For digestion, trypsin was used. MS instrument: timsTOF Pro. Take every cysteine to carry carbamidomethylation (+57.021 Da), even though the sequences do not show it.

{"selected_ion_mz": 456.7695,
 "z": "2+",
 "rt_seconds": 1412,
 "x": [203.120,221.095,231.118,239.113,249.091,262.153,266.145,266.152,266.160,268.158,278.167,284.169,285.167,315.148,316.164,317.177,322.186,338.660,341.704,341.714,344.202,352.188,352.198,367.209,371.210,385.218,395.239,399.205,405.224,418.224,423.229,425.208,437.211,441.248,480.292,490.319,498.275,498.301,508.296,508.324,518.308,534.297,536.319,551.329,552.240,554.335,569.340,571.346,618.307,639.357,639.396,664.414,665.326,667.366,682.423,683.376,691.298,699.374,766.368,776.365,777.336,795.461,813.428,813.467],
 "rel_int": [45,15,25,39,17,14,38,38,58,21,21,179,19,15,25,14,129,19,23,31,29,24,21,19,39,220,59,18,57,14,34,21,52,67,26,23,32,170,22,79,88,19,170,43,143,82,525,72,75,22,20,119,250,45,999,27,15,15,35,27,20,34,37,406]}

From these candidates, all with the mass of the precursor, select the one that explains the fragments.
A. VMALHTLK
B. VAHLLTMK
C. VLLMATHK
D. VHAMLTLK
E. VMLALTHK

E - VMLALTHK. Matched ions (b and y): 5 for A, 1 for B, 3 for C, 1 for D and 9 for E.

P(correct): 99%
Explained peaks: [(284.169, "y2"), (385.218, "y3"), (498.301, "y4"), (569.340, "y5"), (682.423, "y6"), (341.714, "y6(2+)"), (813.467, "y7"), (231.118, "b2"), (344.202, "b3"), (266.160, "y2-H2O"), (367.209, "y3-H2O"), (480.292, "y4-H2O"), (551.329, "y5-H2O"), (664.414, "y6-H2O"), (795.461, "y7-H2O"), (203.120, "a2"), (239.113, "internal TH"), (352.198, "internal LTH")]